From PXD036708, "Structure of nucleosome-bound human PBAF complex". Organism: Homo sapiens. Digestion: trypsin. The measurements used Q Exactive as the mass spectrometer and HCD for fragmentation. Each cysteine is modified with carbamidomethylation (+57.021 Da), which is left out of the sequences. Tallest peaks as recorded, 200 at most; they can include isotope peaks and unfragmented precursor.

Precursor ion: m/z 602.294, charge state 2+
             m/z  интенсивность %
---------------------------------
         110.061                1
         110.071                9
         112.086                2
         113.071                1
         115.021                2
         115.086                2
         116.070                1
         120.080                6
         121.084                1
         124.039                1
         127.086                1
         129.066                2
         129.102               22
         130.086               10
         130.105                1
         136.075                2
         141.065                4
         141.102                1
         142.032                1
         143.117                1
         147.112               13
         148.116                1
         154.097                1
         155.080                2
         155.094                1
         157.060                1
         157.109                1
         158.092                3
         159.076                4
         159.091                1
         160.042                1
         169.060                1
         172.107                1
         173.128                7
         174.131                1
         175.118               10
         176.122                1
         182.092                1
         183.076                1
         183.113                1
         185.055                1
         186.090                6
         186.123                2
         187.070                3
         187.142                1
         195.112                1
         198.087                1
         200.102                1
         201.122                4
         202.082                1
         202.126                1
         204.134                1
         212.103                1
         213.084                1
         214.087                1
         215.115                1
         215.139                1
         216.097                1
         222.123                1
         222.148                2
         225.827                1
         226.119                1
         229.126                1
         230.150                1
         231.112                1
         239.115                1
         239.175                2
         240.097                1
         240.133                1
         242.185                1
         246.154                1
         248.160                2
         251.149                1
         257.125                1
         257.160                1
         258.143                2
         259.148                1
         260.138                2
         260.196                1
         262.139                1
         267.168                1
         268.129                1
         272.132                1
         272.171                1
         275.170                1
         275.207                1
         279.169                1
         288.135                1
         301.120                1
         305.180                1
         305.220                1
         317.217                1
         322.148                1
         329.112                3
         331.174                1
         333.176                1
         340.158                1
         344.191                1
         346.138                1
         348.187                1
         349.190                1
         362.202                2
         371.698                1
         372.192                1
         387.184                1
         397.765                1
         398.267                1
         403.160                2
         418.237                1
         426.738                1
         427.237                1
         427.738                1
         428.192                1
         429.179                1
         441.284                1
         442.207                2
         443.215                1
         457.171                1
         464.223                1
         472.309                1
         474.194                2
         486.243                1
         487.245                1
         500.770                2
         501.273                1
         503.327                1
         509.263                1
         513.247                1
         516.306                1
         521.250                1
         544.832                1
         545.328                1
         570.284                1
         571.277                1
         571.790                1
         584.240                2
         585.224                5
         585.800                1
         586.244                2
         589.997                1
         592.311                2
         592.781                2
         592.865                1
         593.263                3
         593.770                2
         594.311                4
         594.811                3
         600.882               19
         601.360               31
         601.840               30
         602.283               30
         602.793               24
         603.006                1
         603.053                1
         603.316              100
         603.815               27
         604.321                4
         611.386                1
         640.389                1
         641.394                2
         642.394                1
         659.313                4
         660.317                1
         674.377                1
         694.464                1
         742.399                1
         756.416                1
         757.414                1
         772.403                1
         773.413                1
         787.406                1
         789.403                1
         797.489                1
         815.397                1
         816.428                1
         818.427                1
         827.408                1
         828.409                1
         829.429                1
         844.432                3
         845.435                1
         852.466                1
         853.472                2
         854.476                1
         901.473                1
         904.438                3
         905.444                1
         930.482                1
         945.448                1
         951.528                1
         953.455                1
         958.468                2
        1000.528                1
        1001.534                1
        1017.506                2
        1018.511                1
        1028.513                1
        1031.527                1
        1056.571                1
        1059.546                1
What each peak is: 147.112: y1 +K; 275.207: y2 +K; 503.327: y4 +DL; 674.377: y6 +NG; 789.403: y7 +D; 904.438: y8 +D; 1017.506: y9 +L; 509.263: y9^2; 187.070: b2 +GE; 129.102: y1-H2O; 130.086: y1-NH3; 169.060: b2-H2O; 159.076: a2; 130.105: y1-H2O+i; 148.116: y1+i; 905.444: y8+i; 1018.511: y9+i
Candidates, best first:
1) GELDDNGDLKK (almost certain, 99%)
Elemental formula: C49H82N14O21; Calculated mass: 1202.5779 Da; Matched intensity: 12%; Bond coverage: 7 of 10; Protein match: INO80 complex subunit B (INO80B, Q9C086); Protein's organism: Homo sapiens; Order not fixed by the main ion series: G1-E2, N6-G7, D8-L9